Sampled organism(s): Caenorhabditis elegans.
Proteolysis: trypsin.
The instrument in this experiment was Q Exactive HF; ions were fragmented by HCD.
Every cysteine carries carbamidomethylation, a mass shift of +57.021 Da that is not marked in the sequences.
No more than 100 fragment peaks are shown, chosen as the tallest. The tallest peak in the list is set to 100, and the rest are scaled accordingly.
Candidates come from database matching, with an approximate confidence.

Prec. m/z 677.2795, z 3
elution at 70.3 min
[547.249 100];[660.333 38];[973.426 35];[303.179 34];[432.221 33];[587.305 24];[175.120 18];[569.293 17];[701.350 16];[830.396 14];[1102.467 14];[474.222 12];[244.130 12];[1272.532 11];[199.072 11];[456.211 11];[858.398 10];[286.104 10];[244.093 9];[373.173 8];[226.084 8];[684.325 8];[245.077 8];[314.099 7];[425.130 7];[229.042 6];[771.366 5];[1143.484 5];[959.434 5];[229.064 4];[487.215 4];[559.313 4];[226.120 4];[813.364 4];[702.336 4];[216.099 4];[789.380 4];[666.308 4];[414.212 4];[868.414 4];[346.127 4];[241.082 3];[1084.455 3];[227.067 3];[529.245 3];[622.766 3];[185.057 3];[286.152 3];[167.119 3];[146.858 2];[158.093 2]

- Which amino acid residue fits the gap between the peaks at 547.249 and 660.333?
  The peaks are 113.084 apart, matching leucine or isoleucine (L/I) with residue mass 113.084.

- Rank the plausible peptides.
  KDETINEEDS(ph)EIDEQR [very high]

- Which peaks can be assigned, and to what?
  158.093 y1-NH3
175.120 y1
216.099 int NE-CO
226.084 int NE-H2O
226.120 b2-H2O
227.067 int DE-H2O
244.093 int NE
244.130 b2
245.077 int DE
286.152 y2-NH3
303.179 y2
346.127 int DET
373.173 b3
414.212 y3-H2O
432.221 y3
456.211 b4-H2O
474.222 b4
487.215 y8-H3PO4++
547.249 y4
559.313 a5
569.293 b5-H2O
587.305 b5
660.333 y5
684.325 b6-NH3
701.350 b6
771.366 y6-H2O
789.380 y6
813.364 b7-NH3
830.396 b7
858.398 y7-H3PO4
959.434 b8
973.426 y8-H3PO4
1102.467 y9-H3PO4
1143.484 b10-H3PO4
1272.532 b11-H3PO4

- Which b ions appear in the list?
  b2, b3, b4, b5, b6, b7 and b8.